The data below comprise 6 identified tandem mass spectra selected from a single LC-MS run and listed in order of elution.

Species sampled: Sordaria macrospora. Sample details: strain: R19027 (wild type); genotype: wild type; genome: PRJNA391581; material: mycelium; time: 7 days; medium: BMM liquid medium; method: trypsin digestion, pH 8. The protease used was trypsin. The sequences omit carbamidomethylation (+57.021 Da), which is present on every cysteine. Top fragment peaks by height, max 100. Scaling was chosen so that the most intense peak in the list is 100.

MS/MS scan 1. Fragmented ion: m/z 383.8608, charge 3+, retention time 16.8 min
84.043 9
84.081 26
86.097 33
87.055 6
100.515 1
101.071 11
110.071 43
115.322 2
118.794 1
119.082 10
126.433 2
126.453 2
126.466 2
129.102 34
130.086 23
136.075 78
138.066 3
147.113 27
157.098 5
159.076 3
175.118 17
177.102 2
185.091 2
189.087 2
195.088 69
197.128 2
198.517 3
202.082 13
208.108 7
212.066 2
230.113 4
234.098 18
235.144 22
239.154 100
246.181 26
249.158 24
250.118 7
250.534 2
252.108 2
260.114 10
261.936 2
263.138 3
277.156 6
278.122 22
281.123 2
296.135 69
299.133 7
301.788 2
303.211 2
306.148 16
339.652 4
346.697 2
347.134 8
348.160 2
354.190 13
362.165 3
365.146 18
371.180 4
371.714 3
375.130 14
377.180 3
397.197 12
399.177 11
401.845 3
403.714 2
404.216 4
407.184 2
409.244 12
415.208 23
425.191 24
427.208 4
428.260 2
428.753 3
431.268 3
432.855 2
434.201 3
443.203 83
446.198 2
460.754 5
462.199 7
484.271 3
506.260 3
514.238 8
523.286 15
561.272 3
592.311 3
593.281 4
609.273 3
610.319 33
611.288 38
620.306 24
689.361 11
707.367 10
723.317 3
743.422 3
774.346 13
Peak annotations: 147.113 [y1+], 246.181 [y2+], 409.244 [y3+], 523.286 [y4+], 610.319 [y5+], 707.367 [y6+], 354.190 [y6++], 195.088 [b2+], 296.135 [b3+], 443.203 [b4+], 129.102 [y1-H2O+], 130.086 [y1-NH3+], 506.260 [y4-NH3+], 592.311 [y5-H2O+], 689.361 [y6-H2O+], 278.122 [b3-H2O+], 425.191 [b4-H2O+], 609.273 [b6-H2O+], 723.317 [b7-H2O+], 362.165 [b7-H2O++], 415.208 [a4+], 157.098 [PS-CO internal], 159.076 [GT internal], 185.091 [PS internal], 202.082 [SN internal], 235.144 [YV-CO internal], 263.138 [YV internal], 281.123 [PSN-H2O internal], 299.133 [PSN internal], 347.134 [SNY-H2O internal], 365.146 [SNY internal], 377.180 [NYV internal], 462.199 [PSNY internal], 84.081 [Imm-K-NH3], 87.055 [Imm-N], 110.071 [Imm-H], 136.075 [Imm-Y]
Candidate peptides:
- HGTFPSNYVK (very high, 99%)

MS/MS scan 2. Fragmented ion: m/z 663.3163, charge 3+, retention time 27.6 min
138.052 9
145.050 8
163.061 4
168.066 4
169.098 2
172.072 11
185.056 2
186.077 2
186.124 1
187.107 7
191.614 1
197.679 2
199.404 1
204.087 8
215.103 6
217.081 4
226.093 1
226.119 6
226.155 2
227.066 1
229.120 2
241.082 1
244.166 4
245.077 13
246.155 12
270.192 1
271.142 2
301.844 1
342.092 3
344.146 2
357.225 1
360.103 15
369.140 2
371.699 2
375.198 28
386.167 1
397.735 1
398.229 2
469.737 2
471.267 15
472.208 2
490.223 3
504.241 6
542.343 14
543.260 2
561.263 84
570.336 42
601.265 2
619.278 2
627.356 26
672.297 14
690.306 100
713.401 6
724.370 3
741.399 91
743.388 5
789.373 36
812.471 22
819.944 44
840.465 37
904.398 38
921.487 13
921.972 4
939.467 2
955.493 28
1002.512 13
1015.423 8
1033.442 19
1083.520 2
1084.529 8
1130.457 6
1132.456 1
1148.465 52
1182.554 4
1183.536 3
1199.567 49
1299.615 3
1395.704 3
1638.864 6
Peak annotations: 246.155 [y2+], 375.198 [y3+], 504.241 [y4+], 561.263 [y5+], 690.306 [y6+], 789.373 [y7+], 904.398 [y8+], 1033.442 [y9+], 1148.465 [y10+], 270.192 [b2+], 357.225 [b3+], 471.267 [b5+], 570.336 [b6+], 627.356 [b7+], 741.399 [b8+], 840.465 [b9+], 955.493 [b10+], 1084.529 [b11+], 1199.567 [b12+], 672.297 [y6-H2O+], 1015.423 [y9-H2O+], 1130.457 [y10-H2O+], 724.370 [b8-NH3+], 469.737 [b10-NH3++], 542.343 [a6+], 713.401 [a8+], 812.471 [a9+], 172.072 [GN internal], 187.107 [VD-CO internal], 215.103 [VD internal], 217.081 [DE-CO internal], 227.066 [DE-H2O internal], 245.077 [DE internal], 271.142 [VGN internal], 342.092 [DED-H2O internal], 344.146 [VDE internal], 360.103 [DED internal], 386.167 [GNVD internal]
Candidate peptides:
- RISGGVGNVDEDVEGEERA (very high, 99%)

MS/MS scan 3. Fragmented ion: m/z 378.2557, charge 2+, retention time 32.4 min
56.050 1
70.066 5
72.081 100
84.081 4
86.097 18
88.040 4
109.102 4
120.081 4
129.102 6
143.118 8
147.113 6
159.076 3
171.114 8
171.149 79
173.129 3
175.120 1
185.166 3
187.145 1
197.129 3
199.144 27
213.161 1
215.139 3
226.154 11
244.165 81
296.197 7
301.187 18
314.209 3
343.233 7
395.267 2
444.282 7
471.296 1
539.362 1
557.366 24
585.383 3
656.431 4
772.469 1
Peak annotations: 147.113 [y1+], 244.165 [y2+], 343.233 [y3+], 444.282 [y4+], 557.366 [y5+], 656.431 [y6+], 199.144 [b2+], 129.102 [y1-H2O+], 226.154 [y2-H2O+], 395.267 [b4-H2O+], 171.149 [a2+], 185.166 [VL-CO internal], 187.145 [LT-CO internal], 197.129 [VP internal], 213.161 [VL internal], 215.139 [LT internal], 296.197 [VLT-H2O internal], 314.209 [VLT internal], 70.066 [Imm-P], 72.081 [Imm-V], 84.081 [Imm-K-NH3], 86.097 [Imm-L/I]
Candidate peptides:
- VVLTVPK (very high, 99%)

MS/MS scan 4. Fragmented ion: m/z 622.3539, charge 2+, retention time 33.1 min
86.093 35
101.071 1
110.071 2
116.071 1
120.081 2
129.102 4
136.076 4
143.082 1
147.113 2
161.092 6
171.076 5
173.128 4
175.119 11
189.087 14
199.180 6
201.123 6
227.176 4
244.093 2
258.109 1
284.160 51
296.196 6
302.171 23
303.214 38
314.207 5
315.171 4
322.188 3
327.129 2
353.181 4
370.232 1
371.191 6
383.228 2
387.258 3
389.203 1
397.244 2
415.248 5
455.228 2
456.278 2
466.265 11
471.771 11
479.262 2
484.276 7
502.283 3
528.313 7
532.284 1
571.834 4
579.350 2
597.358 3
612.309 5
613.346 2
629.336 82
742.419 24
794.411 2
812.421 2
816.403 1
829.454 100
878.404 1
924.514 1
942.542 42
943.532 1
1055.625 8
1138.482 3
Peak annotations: 175.119 [y1+], 303.214 [y2+], 532.284 [y4+], 629.336 [y5+], 315.171 [y5++], 742.419 [y6+], 829.454 [y7+], 942.542 [y8+], 471.771 [y8++], 1055.625 [y9+], 528.313 [y9++], 571.834 [y10++], 189.087 [b2+], 302.171 [b3+], 502.283 [b5+], 612.309 [y5-NH3+], 812.421 [y7-NH3+], 171.076 [b2-H2O+], 284.160 [b3-H2O+], 397.244 [b4-H2O+], 484.276 [b5-H2O+], 597.358 [b6-H2O+], 161.092 [a2+], 613.346 [p-H2O++], 173.128 [SL-CO internal], 199.180 [LL-CO internal], 201.123 [SL internal], 227.176 [LL internal], 296.196 [SLL-H2O internal], 314.207 [SLL internal], 327.129 [PND internal], 455.228 [PNDK internal]
Candidate peptides:
- TSLLSLPNDKR (very high, 99%)

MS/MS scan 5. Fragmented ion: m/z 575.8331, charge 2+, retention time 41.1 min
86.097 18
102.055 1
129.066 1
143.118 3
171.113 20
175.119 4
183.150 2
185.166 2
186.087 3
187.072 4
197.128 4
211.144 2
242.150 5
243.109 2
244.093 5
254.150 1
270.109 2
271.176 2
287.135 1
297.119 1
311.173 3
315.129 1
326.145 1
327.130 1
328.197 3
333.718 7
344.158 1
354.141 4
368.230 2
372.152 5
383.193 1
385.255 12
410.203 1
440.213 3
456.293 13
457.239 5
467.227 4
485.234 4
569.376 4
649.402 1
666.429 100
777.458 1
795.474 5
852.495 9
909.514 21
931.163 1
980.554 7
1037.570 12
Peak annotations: 175.119 [y1+], 385.255 [y3+], 456.293 [y4+], 569.376 [y5+], 666.429 [y6+], 333.718 [y6++], 795.474 [y7+], 852.495 [y8+], 909.514 [y9+], 980.554 [y10+], 1037.570 [y11+], 171.113 [b2+], 242.150 [b3+], 485.234 [b6+], 271.176 [y2-NH3+], 368.230 [y3-NH3+], 649.402 [y6-NH3+], 777.458 [y7-H2O+], 467.227 [b6-H2O+], 143.118 [a2+], 457.239 [a6+], 129.066 [GA internal], 183.150 [PI-CO internal], 186.087 [GAG internal], 187.072 [GE internal], 211.144 [PI internal], 243.109 [GAGG internal], 244.093 [GGE internal], 315.129 [AGGE internal], 86.097 [Imm-L/I], 102.055 [Imm-E]
Candidate peptides:
- LGAGGEPIAPLR (very high, 99%)

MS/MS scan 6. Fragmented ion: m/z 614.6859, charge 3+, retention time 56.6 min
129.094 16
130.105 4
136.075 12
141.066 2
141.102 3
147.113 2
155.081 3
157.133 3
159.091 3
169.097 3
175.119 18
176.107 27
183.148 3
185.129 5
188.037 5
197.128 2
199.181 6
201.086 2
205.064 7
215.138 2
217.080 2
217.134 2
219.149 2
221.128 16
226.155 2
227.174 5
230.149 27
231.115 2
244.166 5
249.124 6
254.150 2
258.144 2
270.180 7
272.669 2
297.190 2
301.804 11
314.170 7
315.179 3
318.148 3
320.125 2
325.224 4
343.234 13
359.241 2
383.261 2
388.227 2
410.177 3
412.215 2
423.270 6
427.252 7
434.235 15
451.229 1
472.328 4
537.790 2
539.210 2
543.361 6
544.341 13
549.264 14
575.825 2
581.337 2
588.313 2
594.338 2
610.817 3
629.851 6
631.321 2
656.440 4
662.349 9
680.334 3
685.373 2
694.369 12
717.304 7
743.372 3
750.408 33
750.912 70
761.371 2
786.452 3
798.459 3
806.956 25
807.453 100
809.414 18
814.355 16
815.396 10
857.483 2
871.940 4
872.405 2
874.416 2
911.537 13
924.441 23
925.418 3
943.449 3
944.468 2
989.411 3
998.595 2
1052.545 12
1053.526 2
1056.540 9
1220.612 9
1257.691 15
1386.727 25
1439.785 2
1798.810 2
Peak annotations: 175.119 [y1+], 388.227 [y3+], 272.669 [y4++], 1257.691 [y11+], 1386.727 [y12+], 750.408 [y13++], 806.956 [y14++], 230.149 [b2+], 343.234 [b3+], 743.372 [y6-NH3+], 943.449 [y8-NH3+], 1056.540 [y9-NH3+], 325.224 [b3-H2O+], 314.170 [LEA internal], 427.252 [ILEA internal]
Candidate peptides:
- TKILEAILAETDRNVR (high, 90%)
Likely interfering peptide: FTDGFM[+15.9949]IHSGQPAKDFIDSATR, 4+, precursor 615.04. Ions: 249.124 [b2+], 434.235 [y4+], 549.264 [y5+], 662.349 [y6+], 809.414 [y7+], 924.441 [y8+]